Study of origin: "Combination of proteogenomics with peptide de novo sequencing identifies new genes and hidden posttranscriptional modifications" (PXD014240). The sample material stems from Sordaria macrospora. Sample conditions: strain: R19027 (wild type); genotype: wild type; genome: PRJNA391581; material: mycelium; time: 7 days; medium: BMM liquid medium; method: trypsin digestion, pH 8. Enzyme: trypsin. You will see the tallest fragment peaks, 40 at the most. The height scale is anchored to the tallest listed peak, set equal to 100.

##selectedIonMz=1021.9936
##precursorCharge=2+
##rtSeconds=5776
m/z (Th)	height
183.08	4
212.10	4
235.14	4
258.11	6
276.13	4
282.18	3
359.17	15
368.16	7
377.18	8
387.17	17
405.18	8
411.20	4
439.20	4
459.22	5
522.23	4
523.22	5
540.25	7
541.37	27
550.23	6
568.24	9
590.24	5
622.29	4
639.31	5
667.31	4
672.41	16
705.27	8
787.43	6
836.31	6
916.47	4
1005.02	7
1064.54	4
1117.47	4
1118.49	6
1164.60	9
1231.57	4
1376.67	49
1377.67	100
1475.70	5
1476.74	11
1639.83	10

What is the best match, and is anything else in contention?
EAGFYVPDTFEDMPALLK, 99%

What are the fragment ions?
- 1376.67: y12
- 541.37: y5
- 387.17: b4-H2O
- 672.41: y6
- 1164.60: y10
- 568.24: b5
- 405.18: b4
- 705.27: internal-PDTFED
- 377.18: a4
- 540.25: a5
- 368.16: internal-GFY
- 258.11: b3
- 550.23: b5-H2O
- 787.43: y7
- 639.31: a6
- 916.47: y8
- 276.13: internal-AGF
- 439.20: internal-AGFY
- 667.31: b6
- 183.08: b2-H2O
- 282.18: internal-PAL

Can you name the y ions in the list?
y5, y6, y7, y8, y10 and y12.

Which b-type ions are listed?
b3, b4, b5 and b6.

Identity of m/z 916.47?
The identity of the m/z 916.47 peak is y8: the last 8 residues (EDMPALLK), charge 1+.